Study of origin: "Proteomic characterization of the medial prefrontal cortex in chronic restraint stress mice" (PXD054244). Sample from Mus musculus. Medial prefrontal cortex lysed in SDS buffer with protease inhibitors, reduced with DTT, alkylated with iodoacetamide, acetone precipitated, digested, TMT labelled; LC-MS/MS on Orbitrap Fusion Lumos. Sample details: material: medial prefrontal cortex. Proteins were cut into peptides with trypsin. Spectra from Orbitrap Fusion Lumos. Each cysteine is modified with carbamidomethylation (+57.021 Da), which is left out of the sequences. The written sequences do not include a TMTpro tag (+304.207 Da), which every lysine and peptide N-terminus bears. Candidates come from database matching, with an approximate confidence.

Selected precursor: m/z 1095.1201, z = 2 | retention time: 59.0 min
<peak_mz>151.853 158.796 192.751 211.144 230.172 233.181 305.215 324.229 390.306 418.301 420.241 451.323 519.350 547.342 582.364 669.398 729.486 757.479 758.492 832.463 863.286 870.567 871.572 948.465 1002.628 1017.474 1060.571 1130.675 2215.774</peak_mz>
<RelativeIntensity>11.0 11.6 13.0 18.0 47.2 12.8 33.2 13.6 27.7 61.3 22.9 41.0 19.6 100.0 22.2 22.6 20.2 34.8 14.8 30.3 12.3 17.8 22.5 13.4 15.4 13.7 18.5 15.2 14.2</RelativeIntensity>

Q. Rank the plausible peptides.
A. LEPLLMQLDYSMK (prob. 99%)

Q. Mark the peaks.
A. internal-PL (211.144); tag ion (305.215); internal-PLL (324.229); a1 (390.306); b1 (418.301); y1 (451.323); a2 (519.350); b2 (547.342); y2 (582.364); y3 (669.398); a4 (729.486); b4 (757.479); y4 (832.463); b5 (870.567); y6 (1060.571)

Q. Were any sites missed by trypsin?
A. Zero missed sites.

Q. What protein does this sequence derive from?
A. Reticulophagy regulator 2 (Retreg2, Q6NS82), residues 231 to 243.

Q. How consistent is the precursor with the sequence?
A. +5.6 ppm, based on a calculated m/z of 1095.1139.